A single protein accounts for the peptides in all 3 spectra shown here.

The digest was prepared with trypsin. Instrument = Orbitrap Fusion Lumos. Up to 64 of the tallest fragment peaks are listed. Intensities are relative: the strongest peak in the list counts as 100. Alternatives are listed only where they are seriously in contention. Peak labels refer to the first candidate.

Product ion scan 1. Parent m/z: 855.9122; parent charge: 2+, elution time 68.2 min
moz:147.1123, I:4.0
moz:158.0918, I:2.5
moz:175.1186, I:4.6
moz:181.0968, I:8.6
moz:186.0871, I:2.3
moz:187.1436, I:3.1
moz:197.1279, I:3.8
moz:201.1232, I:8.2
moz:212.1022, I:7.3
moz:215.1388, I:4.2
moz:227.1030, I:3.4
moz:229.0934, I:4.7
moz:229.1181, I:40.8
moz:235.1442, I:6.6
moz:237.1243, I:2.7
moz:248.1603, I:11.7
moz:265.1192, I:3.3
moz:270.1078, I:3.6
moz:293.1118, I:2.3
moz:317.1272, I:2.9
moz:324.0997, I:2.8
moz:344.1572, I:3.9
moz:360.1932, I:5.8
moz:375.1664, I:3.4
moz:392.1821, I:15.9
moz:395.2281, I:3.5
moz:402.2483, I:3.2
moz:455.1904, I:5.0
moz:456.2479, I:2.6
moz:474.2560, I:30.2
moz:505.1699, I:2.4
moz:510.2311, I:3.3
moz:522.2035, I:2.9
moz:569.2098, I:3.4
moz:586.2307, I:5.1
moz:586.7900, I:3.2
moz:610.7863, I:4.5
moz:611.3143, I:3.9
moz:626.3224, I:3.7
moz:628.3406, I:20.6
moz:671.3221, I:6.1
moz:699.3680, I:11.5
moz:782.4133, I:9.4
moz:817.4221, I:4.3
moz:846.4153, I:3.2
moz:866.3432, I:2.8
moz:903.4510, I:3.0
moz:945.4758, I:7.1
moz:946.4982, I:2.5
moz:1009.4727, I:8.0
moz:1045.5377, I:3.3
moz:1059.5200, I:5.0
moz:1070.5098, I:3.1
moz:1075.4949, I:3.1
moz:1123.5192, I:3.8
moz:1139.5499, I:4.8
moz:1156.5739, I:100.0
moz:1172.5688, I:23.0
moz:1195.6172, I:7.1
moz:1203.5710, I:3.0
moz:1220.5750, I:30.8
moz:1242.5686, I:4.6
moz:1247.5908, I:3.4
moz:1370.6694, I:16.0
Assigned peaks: 175.12 y_1+, 402.25 y_3+, 628.34 y_5+, 699.37 y_6+, 846.42 y_7+, 1009.47 y_8+, 1123.52 y_9+, 1220.58 y_10+, 610.79 y_10++, 229.12 b_2+, 392.18 b_3+, 158.09 y_1-NH3+, 611.31 y_5-NH3+, 782.41 y_7-CH4SO+, 945.48 y_8-CH4SO+, 1059.52 y_9-CH4SO+, 1156.57 y_10-CH4SO+, 201.12 a_2+, 360.19 internal-YVP, 375.17 internal-PNY, 522.20 internal-PNYM(ox)
Plausible peptides:
1) VEYVPNYM(ox)APEVQR (prob. 99%)

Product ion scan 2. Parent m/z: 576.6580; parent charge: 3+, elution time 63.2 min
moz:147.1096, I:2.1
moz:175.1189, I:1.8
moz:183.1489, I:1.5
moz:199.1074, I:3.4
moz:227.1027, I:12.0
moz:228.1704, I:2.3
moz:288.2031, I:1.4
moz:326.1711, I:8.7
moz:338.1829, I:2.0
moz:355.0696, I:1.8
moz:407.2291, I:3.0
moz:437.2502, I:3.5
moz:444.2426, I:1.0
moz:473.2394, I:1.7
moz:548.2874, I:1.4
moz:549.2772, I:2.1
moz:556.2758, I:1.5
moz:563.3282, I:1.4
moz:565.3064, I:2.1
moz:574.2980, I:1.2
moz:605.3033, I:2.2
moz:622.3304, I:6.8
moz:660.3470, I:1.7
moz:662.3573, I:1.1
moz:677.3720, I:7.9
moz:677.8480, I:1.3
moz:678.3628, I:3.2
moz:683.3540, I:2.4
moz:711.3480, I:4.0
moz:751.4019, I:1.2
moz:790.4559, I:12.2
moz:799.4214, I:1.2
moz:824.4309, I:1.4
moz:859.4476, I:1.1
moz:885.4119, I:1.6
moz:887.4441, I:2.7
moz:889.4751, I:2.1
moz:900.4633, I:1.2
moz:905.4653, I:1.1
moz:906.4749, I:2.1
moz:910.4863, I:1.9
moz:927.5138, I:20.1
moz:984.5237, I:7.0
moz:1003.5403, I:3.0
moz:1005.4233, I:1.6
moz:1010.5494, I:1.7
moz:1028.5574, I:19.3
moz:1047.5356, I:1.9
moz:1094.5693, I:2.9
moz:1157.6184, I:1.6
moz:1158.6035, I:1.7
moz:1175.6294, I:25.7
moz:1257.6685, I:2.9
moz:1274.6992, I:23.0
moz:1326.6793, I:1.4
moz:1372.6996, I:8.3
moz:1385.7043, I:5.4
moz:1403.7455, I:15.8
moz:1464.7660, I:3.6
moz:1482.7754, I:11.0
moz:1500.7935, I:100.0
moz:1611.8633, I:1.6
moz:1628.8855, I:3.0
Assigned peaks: 407.23 y_3+, 563.33 y_4+, 677.37 y_5+, 790.46 y_6+, 927.51 y_7+, 1028.56 y_8+, 1175.63 y_9+, 1274.70 y_10+, 1403.75 y_11+, 1500.79 y_12+, 1628.89 y_13+, 228.17 b_2+, 660.35 y_5-NH3+, 910.49 y_7-NH3+, 1010.55 y_8-H2O+, 1157.62 y_9-H2O+, 1158.60 y_9-NH3+, 1257.67 y_10-NH3+, 1482.78 y_12-H2O+, 1611.86 y_13-NH3+, 199.11 internal-PE-CO, 227.10 internal-PE, 326.17 internal-PEV, 473.24 internal-PEVF, 711.35 internal-PEVFTH
Plausible peptides:
1) VKPEVFTHINRPYK (prob. 99%)

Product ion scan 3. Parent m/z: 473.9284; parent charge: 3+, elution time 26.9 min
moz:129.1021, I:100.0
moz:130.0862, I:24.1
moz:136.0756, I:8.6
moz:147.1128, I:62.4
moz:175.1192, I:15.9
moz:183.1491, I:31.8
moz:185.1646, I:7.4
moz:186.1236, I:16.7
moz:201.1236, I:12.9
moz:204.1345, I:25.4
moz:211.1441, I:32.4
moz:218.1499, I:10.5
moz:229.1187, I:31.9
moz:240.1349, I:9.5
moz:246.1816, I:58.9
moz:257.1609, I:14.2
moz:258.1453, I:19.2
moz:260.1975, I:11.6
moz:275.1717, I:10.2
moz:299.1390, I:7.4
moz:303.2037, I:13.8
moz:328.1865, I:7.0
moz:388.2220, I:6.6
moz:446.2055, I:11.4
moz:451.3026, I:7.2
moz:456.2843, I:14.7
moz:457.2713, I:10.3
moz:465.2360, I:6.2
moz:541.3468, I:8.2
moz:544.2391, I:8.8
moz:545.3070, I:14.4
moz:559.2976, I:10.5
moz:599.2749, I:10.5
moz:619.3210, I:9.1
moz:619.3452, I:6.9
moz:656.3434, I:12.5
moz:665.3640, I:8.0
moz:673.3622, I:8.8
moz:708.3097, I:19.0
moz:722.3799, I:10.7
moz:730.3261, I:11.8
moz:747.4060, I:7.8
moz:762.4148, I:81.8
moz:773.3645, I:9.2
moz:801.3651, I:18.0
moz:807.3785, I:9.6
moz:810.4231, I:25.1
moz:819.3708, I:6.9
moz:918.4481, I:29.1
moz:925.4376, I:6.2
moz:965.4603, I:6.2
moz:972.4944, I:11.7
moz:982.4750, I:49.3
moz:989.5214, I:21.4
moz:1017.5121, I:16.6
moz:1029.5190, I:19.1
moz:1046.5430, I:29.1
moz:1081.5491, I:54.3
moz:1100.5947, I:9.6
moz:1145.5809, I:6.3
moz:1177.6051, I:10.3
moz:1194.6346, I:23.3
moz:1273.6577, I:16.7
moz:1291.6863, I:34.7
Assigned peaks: 147.11 y_1+, 275.17 y_2+, 545.31 y_5+, 673.36 y_6+, 810.42 y_7+, 925.44 y_8+, 982.48 y_9+, 1081.55 y_10+, 1194.63 y_11+, 1291.69 y_12+, 747.41 b_7+, 989.52 b_9+, 1046.54 b_10+, 1273.66 b_12+, 129.10 y_1-H2O+, 130.09 y_1-NH3+, 257.16 y_2-H2O+, 258.15 y_2-NH3+, 656.34 y_6-NH3+, 965.46 y_9-NH3+, 1177.61 y_11-NH3+, 211.14 b_4-NH3++, 972.49 b_9-NH3+, 1029.52 b_10-NH3+, 619.32 internal-PLVGDH
Plausible peptides:
1) KPLVGDHQNGVQK (prob. 99%)

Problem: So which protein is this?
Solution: Uncharacterized protein (g.15095, A0A1B6FW22, Cuerna arida).

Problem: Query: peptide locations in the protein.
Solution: VEYVPNYMAPEVQR (88-101), KPLVGDHQNGVQK (286-298), VKPEVFTHINRPYK (320-333).

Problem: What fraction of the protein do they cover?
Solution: 41/339 residues (12%).